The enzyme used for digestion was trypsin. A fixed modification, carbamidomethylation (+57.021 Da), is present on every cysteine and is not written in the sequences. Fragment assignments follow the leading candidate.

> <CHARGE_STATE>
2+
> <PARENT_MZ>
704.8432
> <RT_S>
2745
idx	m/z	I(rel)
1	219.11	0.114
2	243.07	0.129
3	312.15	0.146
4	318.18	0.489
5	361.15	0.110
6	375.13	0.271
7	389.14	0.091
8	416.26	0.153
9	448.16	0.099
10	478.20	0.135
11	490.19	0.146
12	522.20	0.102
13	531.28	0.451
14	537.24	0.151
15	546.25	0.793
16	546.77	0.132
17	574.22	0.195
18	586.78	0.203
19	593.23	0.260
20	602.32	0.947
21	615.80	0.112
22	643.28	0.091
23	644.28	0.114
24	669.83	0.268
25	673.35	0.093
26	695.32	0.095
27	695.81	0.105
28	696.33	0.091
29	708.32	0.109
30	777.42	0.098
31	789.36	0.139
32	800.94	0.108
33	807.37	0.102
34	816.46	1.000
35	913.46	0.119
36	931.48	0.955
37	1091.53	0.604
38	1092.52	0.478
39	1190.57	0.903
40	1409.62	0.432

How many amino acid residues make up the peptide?
12 residues long.

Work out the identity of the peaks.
{"b2": 219.11, "b3": 318.18, "int(VCD)": 375.13, "y3": 416.26, "int(CDLT)": 490.19, "int(FVCD)": 522.20, "y4": 531.28, "y9-H2O++": 537.24, "y9++": 546.25, "y10-H2O++": 586.78, "b5": 593.23, "y5": 602.32, "precursor-NH3++": 696.33, "b7-H2O": 789.36, "b7": 807.37, "y7": 816.46, "y8-H2O": 913.46, "y8": 931.48, "y9": 1091.53, "y10": 1190.57}

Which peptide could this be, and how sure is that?
  AFVCDLTADQIR [0.99]

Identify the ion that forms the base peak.
The ion y7 gives the peak at m/z 816.46; it corresponds to the last 7 residues (LTADQIR), charge 1+.

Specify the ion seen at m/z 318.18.
The peak at m/z 318.18 comes from b3, that is, the first 3 residues (AFV), charge 1+.

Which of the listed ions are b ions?
b2, b3, b5 and b7.